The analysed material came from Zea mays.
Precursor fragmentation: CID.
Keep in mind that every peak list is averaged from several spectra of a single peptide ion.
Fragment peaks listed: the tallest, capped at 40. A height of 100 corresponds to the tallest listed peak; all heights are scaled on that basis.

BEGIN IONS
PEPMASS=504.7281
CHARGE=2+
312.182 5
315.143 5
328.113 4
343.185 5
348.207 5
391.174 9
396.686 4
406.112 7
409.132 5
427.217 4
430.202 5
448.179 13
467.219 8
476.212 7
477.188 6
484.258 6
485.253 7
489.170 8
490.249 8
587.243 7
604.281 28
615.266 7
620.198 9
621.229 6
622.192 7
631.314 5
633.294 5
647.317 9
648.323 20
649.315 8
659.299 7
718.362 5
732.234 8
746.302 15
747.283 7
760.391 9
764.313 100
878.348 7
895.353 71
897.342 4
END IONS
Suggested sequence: IMC[+57.0215]NVDEK
Estimated probability: 0.99
Next best: n/a
Mods: carbamidomethylation on C3; Chemical formula: C40H69N11O15S2; Calculated mass: 1007.4416 Da; Bond coverage: 5 of 7; Order not fixed by the main ion series: D6-K8
Assigned peaks: 391.174 -> y3, 490.249 -> y4, 604.281 -> y5, 764.313 -> y6, 895.353 -> y7, 448.179 -> y7^2, 746.302 -> y6-H2O, 747.283 -> y6-NH3, 406.112 -> internal-MC[+57.0215]N, 489.170 -> internal-C[+57.0215]NVD